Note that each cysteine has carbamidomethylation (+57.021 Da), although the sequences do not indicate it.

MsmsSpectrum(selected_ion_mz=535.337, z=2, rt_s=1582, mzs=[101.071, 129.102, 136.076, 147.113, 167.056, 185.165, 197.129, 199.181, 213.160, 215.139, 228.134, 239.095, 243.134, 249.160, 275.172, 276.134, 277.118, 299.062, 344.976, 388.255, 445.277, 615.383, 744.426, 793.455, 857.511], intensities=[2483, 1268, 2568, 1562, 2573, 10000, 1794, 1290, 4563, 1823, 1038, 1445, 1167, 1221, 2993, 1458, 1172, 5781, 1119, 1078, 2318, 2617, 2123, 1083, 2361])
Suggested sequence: VLLEGLGIGAK, probability 99%
PTMs: none
Matched intensity: 59%
Bonds covered: 7 of 10
Observed mass: 1068.659 Da
Order not shown by the fragments: V1-L2, G5-L6, G9-A10
Ions assigned:
129.102,y1-H2O
147.113,y1
185.165,a2
213.160,b2
215.139,internal-LE-CO
228.134,internal-GLG
243.134,internal-LE
275.172,y3
388.255,y4
445.277,y5
615.383,y7
744.426,y8
857.511,y9

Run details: For digestion, trypsin was used. Note that the instrument was Q Exactive.